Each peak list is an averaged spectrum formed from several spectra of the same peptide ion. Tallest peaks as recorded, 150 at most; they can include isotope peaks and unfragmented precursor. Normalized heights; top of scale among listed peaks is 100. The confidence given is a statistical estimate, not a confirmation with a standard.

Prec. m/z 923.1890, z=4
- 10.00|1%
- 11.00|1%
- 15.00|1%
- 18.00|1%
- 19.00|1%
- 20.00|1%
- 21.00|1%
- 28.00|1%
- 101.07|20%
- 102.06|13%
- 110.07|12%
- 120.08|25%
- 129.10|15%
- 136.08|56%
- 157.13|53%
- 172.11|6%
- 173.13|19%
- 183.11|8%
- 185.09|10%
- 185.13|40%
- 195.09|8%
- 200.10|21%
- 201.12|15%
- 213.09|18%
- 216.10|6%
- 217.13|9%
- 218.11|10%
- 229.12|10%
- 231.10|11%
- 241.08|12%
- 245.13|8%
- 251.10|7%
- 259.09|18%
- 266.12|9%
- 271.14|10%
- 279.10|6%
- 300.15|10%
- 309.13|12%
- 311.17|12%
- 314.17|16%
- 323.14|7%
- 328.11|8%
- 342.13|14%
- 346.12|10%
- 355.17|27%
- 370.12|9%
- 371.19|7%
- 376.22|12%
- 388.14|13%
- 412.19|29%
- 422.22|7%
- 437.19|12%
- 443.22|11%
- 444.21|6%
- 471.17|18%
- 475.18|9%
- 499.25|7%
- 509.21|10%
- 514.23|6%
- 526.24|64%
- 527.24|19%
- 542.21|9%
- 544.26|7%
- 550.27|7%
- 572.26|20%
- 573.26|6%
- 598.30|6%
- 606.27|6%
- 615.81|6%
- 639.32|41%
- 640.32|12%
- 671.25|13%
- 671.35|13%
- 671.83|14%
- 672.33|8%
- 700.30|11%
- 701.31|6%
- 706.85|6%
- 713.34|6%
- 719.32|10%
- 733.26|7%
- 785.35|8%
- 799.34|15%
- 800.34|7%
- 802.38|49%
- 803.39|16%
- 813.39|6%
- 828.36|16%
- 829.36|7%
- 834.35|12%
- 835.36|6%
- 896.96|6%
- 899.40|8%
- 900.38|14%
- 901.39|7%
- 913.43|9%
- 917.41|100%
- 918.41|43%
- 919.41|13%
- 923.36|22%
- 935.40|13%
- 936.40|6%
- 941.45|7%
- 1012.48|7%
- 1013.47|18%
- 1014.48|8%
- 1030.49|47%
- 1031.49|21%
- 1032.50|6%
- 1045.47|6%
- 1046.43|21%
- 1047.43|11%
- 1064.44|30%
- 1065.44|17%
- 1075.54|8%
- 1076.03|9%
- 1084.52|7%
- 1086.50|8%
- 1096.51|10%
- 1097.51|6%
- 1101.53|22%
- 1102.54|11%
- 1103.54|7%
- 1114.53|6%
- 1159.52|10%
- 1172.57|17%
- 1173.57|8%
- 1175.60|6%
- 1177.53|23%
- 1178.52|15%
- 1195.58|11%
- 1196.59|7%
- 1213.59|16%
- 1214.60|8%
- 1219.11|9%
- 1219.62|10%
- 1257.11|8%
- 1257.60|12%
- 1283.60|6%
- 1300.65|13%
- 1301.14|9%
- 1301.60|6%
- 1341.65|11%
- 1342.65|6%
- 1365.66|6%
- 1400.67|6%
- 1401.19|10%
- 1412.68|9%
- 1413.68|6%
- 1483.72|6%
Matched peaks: 101.07 [imm Q]; 102.06 [imm E]; 110.07 [imm H]; 120.08 [imm F]; 136.08 [imm Y]; 157.13 [a2+]; 173.13 [int TV-CO]; 183.11 [int TV-H2O]; 185.09 [int PD-CO]; 185.13 [b2+]; 195.09 [int GH]; 200.10 [y2-H2O+]; 201.12 [int TV]; 213.09 [int PD]; 218.11 [y2+]; 229.12 [int ID]; 231.10 [int TE]; 241.08 [int EE-H2O]; 251.10 [int DY-CO]; 259.09 [int EE]; 266.12 [int HQ]; 271.14 [int QAA]; 279.10 [int DY]; 300.15 [int AID]; 309.13 [int NGH]; 314.17 [b3+]; 323.14 [int GHQ]; 328.11 [int DTE-H2O]; 342.13 [int PDE]; 346.12 [int DTE]; 355.17 [y3+]; 370.12 [int EEE-H2O]; 371.19 [int AAID]; 388.14 [int EEE]; 412.19 [y4+]; 422.22 [int INGH]; 437.19 [int NGHQ]; 443.22 [b4+]; 471.17 [int PDEE]; 509.21 [y5-NH3+]; 526.24 [y5+]; 527.24 [y5+ isotope]; 542.21 [int PDEEA]; 544.26 [a5+]; 572.26 [b5+]; 573.26 [b5+ isotope]; 639.32 [y6+]; 640.32 [y6+ isotope]; 671.25 [int PDEEAE]; 719.32 [b6+]; 785.35 [y7-NH3+]; 802.38 [y7+]; 803.39 [y7+ isotope]; 834.35 [b7+]; 835.36 [b7+ isotope]; 899.40 [y8-H2O+]; 900.38 [y8-NH3+]; 901.39 [y8-NH3+ isotope]; 917.41 [y8+]; 918.41 [y8+ isotope]; 919.41 [y8+ 2nd isotope]; 935.40 [b8+]; 936.40 [b8+ isotope]; 1012.48 [y9-H2O+]; 1013.47 [y9-NH3+]; 1014.48 [y9-NH3+ isotope]; 1030.49 [y9+]; 1031.49 [y9+ isotope]; 1032.50 [y9+ 2nd isotope]; 1046.43 [b9-H2O+]; 1047.43 [b9-H2O+ isotope]; 1064.44 [b9+]; 1065.44 [b9+ isotope]; 1084.52 [y10-NH3+]; 1086.50 [b19-H2O++]; 1101.53 [y10+]; 1102.54 [y10+ isotope]; 1103.54 [y10+ 2nd isotope]; 1159.52 [b10-H2O+]; 1172.57 [y11+]; 1173.57 [y11+ isotope]; 1177.53 [b10+]; 1178.52 [b10+ isotope]; 1257.11 [y23++]; 1257.60 [y23++ isotope]; 1283.60 [y12-NH3+]; 1483.72 [y14-NH3+]
Leading candidate: ALEEEFDTEIPDEEAEKITTVQAAIDYINGHQA
Confidence: 99%
Alternative assignments: n/a
Mods: none
Elemental formula: C160H245N39O61
Calculated mass: 3688.7268 Da
Backbone bonds with an ion: 19 of 32
Protein: Acyl carrier protein (acpP, P0A6A8)
Species: Escherichia coli
Order not shown by the fragments: A1-L2, P11-Q22, Q32-A33

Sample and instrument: Biological source: Escherichia coli. The experiment used HCD for fragmentation.